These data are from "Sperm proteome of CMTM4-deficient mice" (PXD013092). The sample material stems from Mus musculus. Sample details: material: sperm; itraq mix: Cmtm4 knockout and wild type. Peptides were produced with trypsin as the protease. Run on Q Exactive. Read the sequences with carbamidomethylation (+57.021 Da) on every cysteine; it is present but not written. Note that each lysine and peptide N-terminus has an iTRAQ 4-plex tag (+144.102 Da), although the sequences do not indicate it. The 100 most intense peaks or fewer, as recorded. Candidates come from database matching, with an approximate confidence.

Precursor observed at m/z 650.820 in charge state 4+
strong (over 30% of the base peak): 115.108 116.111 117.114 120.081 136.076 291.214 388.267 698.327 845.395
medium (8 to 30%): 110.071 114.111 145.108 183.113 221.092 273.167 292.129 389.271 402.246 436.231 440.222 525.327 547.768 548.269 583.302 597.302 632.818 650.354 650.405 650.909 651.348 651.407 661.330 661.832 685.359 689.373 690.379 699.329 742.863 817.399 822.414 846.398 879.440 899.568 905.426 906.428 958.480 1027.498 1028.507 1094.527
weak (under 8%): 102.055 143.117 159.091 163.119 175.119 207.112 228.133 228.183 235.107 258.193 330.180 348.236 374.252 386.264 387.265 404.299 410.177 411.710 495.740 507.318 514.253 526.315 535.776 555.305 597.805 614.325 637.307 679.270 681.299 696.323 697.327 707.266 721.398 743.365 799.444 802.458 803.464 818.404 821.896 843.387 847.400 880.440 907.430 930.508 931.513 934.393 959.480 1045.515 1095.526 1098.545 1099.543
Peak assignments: y(1) +K at 291.214, y(2) +P at 388.267, y(3) +H at 525.327, y(4) +C at 685.359, y(5) +H at 822.414, y(5)^2 at 411.710, y(6) +G at 879.440, y(6)^2 at 440.222, y(8) +SQ at 1094.527, y(8)^2 at 547.768, y(9)^2 +V at 597.302, y(10)^2 +A at 632.818, y(11)^2 +G at 661.330, y(12)^2 +Y at 742.863, y(14)^2 +SA at 821.896, b(1) +Q at 273.167, b(2) +Y at 436.231, b(3) +F at 583.302, b(4) +D at 698.327, b(5) +F at 845.395, b(6) +L at 958.480, b(7) +S at 1045.515, y(3)-H2O at 507.318, y(7)-NH3^2 at 495.740, b(4)-NH3 at 681.299, b(7)-H2O at 1027.498, b(8)-H2O at 1098.545, a(3) at 555.305, a(5) at 817.399, AY-CO internal at 207.112, YG internal at 221.092, GAV internal at 228.133, AY internal at 235.107, AYG internal at 292.129, SQGH internal at 410.177, H immonium at 110.071, F immonium at 120.081, Y immonium at 136.076, tag ion at 145.108, reporter at 114.111, reporter at 115.108, reporter at 116.111, reporter at 117.114, y(2) M+1 at 389.271, y(8)^2 M+1 at 548.269, y(9)^2 M+1 at 597.805, y(11)^2 M+1 at 661.832, b(4) M+1 at 699.329, y(12)^2 M+1 at 743.365, a(5) M+1 at 818.404, b(5) M+1 at 846.398, b(5) M+2 at 847.400, y(6) M+1 at 880.440, b(6) M+1 at 959.480, b(7)-H2O M+1 at 1028.507, y(8) M+1 at 1095.526, b(8)-H2O M+1 at 1099.543
Top candidate: QYFDFLSAYGAVSQGHCHPK
Conf.: 99%
Other possibilities: -
Calculated monoisotopic mass: 2599.2522 Da | Explained intensity: 78% | Backbone bonds with an ion: 18 of 19 | Observed mass: 2599.251 Da | Stretches of unproven order: S13-Q14